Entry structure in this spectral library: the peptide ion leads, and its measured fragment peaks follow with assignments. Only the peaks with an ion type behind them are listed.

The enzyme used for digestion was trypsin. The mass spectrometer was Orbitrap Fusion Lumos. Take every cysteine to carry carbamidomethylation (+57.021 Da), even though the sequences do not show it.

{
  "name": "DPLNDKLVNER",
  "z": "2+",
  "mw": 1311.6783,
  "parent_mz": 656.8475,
  "peak_list": [[175.119,0.256,"y1"],[183.149,0.239,"internal-PL-28"],[185.092,0.178,"a2"],[211.144,0.100,"internal-PL"],[213.087,0.264,"b2"],[242.187,0.061,"internal-KL"],[308.161,0.120,"b3-18"],[325.188,0.071,"internal-PLN"],[326.172,0.094,"b3"],[418.206,0.136,"y3"],[422.206,0.041,"b4-18"],[440.215,0.101,"b4"],[494.266,0.269,"y8(2+)"],[517.275,0.203,"y4"],[550.806,0.123,"y9(2+)"],[555.241,0.039,"b5"],[590.328,0.051,"y10-18(2+)"],[599.335,1.000,"y10(2+)"],[630.358,0.317,"y5"],[758.453,0.386,"y6"],[873.479,0.314,"y7"],[970.498,0.220,"y8-17"],[987.524,0.929,"y8"],[1083.574,0.055,"y9-17"],[1100.604,0.181,"y9"]]
}
Confidence: 0.99

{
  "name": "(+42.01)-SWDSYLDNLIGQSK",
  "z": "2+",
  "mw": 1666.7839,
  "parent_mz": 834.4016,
  "peak_list": [[147.113,0.134,"y1"],[159.092,1.000,"Imm-W"],[203.066,0.058,"internal-DS"],[216.134,0.092,"y2-18"],[223.108,0.053,"internal-SY-28"],[228.134,0.055,"internal-NL"],[230.077,0.084,"internal-DN"],[234.145,0.583,"y2"],[251.102,0.054,"internal-SY"],[274.119,0.072,"internal-WD-28"],[298.119,0.542,"b2-18"],[302.114,0.558,"internal-WD"],[316.130,0.154,"b2"],[343.162,0.310,"internal-LDN"],[344.193,0.178,"y3-18"],[345.177,0.231,"y3-17"],[362.204,0.244,"y3"],[371.136,0.668,"internal-WDS-18"],[389.146,0.181,"internal-WDS"],[413.146,0.092,"b3-18"],[431.157,0.432,"b3"],[456.246,0.110,"internal-LDNL"],[490.194,0.062,"a4"],[500.178,0.758,"b4-18"],[518.189,0.294,"b4"],[532.310,0.404,"y5"],[645.393,0.145,"y6"],[663.242,0.328,"b5-18"],[681.253,0.080,"b5"],[759.436,0.286,"y7"],[794.337,0.074,"b6"],[857.435,0.075,"y8-17"],[874.462,0.763,"y8"],[970.519,0.057,"y9-17"],[987.546,0.736,"y9"],[1136.486,0.194,"b9"],[1150.610,0.338,"y10"],[1237.640,0.305,"y11"],[1352.665,0.196,"y12"]]
}
Confidence: 0.98

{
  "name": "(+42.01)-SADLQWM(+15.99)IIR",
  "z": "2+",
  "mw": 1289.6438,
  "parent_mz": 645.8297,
  "peak_list": [[130.049,0.177,"b1"],[159.092,0.273,"Imm-W"],[175.119,0.815,"y1"],[183.076,0.514,"b2-18"],[201.087,0.205,"b2"],[288.121,0.120,"a3"],[288.205,0.344,"y2"],[298.105,0.132,"b3-18"],[300.156,0.158,"internal-ADL"],[316.115,0.956,"b3"],[401.287,0.239,"y3"],[429.197,0.288,"b4"],[484.325,0.247,"y4-64"],[548.319,0.270,"y4"],[670.404,0.906,"y5-64"],[734.403,1.000,"y5"],[798.464,0.923,"y6-64"],[845.427,0.162,"y6-17"],[862.462,0.747,"y6"],[911.545,0.292,"y7-64"],[975.553,0.258,"y7"],[1026.576,0.261,"y8-64"]]
}
Confidence: 0.99

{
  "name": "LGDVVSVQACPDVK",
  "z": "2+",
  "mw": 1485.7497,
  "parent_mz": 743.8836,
  "peak_list": [[129.102,0.163,"y1-18"],[130.086,0.079,"y1-17"],[147.113,0.126,"y1"],[169.098,0.070,"internal-VS-18"],[171.113,0.065,"b2"],[185.093,0.046,"internal-PD-28"],[187.108,0.225,"internal-VS"],[213.088,0.081,"internal-PD"],[215.103,0.085,"internal-DV"],[228.136,0.040,"internal-VQ"],[232.074,0.045,"internal-AC"],[246.182,0.308,"y2"],[272.125,0.222,"internal-GDV"],[286.141,0.955,"b3"],[312.157,0.123,"internal-PDV"],[315.167,0.071,"internal-SVQ"],[357.215,0.514,"a4"],[360.133,0.070,"internal-QAC"],[371.193,0.134,"internal-GDVV"],[373.119,0.082,"internal-CPD"],[385.211,0.331,"b4"],[386.207,0.124,"internal-SVQA"],[456.282,0.129,"a5"],[458.262,0.761,"y4"],[484.280,0.064,"b5"],[553.296,0.086,"b6-18"],[600.280,0.053,"y5-18"],[601.267,0.056,"y5-17"],[618.294,0.266,"y5"],[689.331,0.326,"y6"],[799.375,0.061,"y7-18"],[800.363,0.200,"y7-17"],[817.389,0.324,"y7"],[916.460,0.291,"y8"],[986.457,0.043,"y9-17"],[1003.490,1.000,"y9"],[1102.558,0.528,"y10"],[1373.669,0.058,"y13"]]
}
Confidence: 0.99